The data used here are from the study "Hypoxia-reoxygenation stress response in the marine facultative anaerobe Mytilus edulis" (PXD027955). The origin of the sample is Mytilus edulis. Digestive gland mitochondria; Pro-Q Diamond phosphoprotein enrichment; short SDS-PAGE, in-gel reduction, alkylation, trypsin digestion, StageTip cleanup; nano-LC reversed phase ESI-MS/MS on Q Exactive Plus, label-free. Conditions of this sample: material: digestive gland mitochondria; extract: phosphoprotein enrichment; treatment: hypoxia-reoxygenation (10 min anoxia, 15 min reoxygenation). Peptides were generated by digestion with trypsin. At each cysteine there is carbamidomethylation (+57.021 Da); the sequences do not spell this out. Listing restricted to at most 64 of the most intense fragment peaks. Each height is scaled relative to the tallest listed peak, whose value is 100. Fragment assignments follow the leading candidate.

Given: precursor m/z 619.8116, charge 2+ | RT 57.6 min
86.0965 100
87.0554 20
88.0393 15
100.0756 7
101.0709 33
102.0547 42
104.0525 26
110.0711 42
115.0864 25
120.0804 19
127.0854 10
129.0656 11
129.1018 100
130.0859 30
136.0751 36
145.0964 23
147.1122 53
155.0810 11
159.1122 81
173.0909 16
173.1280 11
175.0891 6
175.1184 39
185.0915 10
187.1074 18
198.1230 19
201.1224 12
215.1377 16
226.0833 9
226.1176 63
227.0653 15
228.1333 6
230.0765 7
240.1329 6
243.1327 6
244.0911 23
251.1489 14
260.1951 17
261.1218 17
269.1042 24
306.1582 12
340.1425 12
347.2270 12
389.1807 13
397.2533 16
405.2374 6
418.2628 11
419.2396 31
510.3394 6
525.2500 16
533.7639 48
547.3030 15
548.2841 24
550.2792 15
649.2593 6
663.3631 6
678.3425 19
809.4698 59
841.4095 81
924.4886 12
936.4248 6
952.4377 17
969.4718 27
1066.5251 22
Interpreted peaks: {"147.11": "y1 +K", "260.20": "y2 +L", "347.23": "y3 +S", "418.26": "y4 +A", "547.30": "y5 +E", "678.34": "y6 +M", "841.41": "y7 +Y", "969.47": "y8 +Q", "1066.53": "y9 +P", "533.76": "y9²⁺", "173.09": "b2 +AT", "129.10": "y1-H2O", "130.09": "y1-NH3", "952.44": "y8-NH3", "525.25": "y9-NH3²⁺", "155.08": "b2-H2O", "145.10": "a2", "389.18": "internal-PQY", "649.26": "internal-PQYME", "86.10": "immonium L/I", "101.07": "immonium Q", "102.05": "immonium E", "104.05": "immonium M", "136.08": "immonium Y"}
Candidates: {"ATPQYMEASLK": "90%"}
Modifications: none
Chemical formula: C54H87N13O18S
Theoretical neutral mass: 1237.6013 Da
Error: +5.9 ppm
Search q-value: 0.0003
Precursor neutral mass: 1237.609 Da
Order taken from the database: A1-T2
Likely also present: SVQDPAMLHLK/2 at m/z 619.83, with b2 187.11, y3 397.25, y4 510.34, y7 809.47, y8 924.49